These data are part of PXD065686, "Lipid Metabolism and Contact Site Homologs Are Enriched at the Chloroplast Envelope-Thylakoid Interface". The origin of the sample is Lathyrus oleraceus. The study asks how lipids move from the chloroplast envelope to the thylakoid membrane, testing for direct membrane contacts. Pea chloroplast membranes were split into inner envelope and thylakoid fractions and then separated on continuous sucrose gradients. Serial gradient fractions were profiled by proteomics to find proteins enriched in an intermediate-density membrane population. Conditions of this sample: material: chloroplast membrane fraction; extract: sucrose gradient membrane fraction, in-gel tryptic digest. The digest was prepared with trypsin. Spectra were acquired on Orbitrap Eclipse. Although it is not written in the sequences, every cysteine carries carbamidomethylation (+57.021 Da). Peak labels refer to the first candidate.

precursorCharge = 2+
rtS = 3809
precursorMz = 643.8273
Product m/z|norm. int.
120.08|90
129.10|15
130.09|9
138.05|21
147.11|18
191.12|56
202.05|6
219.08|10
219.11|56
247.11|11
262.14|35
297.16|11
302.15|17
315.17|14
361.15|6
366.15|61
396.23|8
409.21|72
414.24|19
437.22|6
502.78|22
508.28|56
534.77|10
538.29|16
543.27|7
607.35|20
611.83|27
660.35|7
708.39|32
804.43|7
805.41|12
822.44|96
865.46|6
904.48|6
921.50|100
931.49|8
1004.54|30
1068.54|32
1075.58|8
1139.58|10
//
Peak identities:
147.11	y1
262.14	y2
409.21	y3
508.28	y4
607.35	y5
708.39	y6
822.44	y7
921.50	y8
1068.54	y9
534.77	y9 2+
1139.58	y10
219.11	b2
366.15	b3
129.10	y1-H2O
130.09	y1-NH3
804.43	y7-H2O
805.41	y7-NH3
904.48	y8-NH3
1004.54	y9-CH4SO
502.78	y9-CH4SO 2+
1075.58	y10-CH4SO
302.15	b3-CH4SO
191.12	a2
611.83	p-CH4SO 2+
219.08	int(AM[Oxidation])
247.11	int(M[Oxidation]V)
297.16	int(VNT-H2O)
315.17	int(VNT)
361.15	int(M[Oxidation]VN)
414.24	int(VNTV)
120.08	imm. F
Best match: FAM[Oxidation]VNTVVFDK, very high, 99%
Elemental formula: C59H91N13O17S
Monoisotopic mass: 1285.6377 Da
Mass error: +1.9 ppm
Intensity explained: 92%
Bond coverage: 10 of 10
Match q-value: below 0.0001
Source protein: Polyamine N-acetyltransferase 1 (KIW84_072501, A0A9D4VMG0)
Residues: 576-586
Neutral mass: 1285.640 Da
Order not shown by the fragments: none